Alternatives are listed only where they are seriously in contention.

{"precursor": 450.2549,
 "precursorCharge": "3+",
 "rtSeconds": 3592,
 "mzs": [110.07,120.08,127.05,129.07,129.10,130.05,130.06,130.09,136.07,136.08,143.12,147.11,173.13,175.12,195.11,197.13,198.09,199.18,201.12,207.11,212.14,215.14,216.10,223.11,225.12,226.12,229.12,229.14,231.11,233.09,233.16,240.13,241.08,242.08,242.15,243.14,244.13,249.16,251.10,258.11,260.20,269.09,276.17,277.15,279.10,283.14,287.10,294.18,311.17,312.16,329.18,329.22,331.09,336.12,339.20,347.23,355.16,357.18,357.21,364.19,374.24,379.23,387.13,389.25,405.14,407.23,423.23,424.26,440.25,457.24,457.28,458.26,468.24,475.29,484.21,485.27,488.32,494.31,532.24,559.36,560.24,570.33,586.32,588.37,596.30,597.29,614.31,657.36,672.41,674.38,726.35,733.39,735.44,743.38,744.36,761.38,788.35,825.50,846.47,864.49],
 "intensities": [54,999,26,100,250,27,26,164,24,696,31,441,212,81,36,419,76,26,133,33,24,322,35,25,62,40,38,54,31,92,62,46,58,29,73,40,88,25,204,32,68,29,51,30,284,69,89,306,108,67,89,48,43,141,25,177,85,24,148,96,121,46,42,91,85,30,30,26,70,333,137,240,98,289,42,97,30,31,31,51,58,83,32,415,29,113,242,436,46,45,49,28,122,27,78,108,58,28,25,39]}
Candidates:
#1 KDIQEFIQSIK: near certain, 99%
Modified residues: none | Molecular formula: C61H101N15O19 | Monoisotopic mass: 1347.7398 Da | Mass error: +2.3 ppm | Intensity explained: 44% | Bond coverage: 9 of 10 | Protein's organism: Dehalobacter restrictus | Neutral mass: 1347.743 Da | Stretches of unproven order: K1-D2
Peak labels:
* 120.08 = immonium F
* 129.10 = y1-H2O
* 130.09 = y1-NH3
* 147.11 = y1
* 226.12 = b2-H2O
* 229.14 = y4-H2O++
* 243.14 = b4++
* 244.13 = b2
* 260.20 = y2
* 311.17 = internal IQS-H2O
* 329.18 = internal IQS
* 329.22 = a3
* 339.20 = b3-H2O
* 347.23 = y3
* 357.18 = internal DIQ
* 357.21 = b3
* 457.28 = y4-H2O
* 458.26 = y4-NH3
* 468.24 = b4-NH3
* 475.29 = y4
* 485.27 = b4
* 586.32 = a5
* 588.37 = y5
* 596.30 = b5-H2O
* 597.29 = b5-NH3
* 614.31 = b5
* 733.39 = a6
* 735.44 = y6
* 743.38 = b6-H2O
* 744.36 = b6-NH3
* 761.38 = b6
* 846.47 = y7-H2O
* 864.49 = y7
Probable co-eluting peptide: RC[Carbamidomethyl]GWLDAVITR/3 at m/z 449.57, with y1 175.12, y3 389.25, y4 488.32, y5 559.36, b4 560.24, y6 674.38, b6 788.35

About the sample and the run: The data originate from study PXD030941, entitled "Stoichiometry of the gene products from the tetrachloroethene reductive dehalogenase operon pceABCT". The sample was sourced from Dehalobacter restrictus. Proteolysis: trypsin. The peptide ions were fragmented by HCD; the mass spectrometer was Orbitrap Exploris 480.